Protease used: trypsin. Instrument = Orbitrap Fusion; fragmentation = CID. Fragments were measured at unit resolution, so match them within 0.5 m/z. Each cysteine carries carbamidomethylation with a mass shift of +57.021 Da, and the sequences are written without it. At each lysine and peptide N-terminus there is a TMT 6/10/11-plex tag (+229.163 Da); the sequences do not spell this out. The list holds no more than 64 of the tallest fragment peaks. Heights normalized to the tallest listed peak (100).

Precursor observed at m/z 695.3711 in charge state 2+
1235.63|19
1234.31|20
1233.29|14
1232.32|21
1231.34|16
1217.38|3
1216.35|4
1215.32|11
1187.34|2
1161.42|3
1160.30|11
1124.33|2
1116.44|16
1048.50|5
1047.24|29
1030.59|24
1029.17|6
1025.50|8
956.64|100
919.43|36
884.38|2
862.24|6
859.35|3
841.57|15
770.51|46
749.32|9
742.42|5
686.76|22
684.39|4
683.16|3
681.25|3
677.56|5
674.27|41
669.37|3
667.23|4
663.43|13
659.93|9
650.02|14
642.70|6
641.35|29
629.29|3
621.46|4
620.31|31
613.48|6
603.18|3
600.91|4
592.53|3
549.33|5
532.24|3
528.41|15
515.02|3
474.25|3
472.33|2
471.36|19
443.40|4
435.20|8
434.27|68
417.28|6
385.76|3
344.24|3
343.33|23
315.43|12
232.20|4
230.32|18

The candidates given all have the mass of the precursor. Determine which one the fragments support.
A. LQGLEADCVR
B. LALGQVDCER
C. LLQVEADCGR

A
Matched b and y ion counts: 16 for A, 3 for B and 5 for C.

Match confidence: 99%
Labelled peaks:
ion	m/z
a1+	315.43
b1+	343.33
y3-NH3+	417.28
y3+	434.27
y3+ iso1	435.20
a2+	443.40
b2+	471.36
b2+ iso1	472.33
b3+	528.41
y4-NH3+	532.24
y4+	549.33
a4+	613.48
y5+	620.31
y5+ iso1	621.46
b4+	641.35
y6+	749.32
b5+	770.51
b6+	841.57
y8+	919.43
b7+	956.64
y9-NH3+	1030.59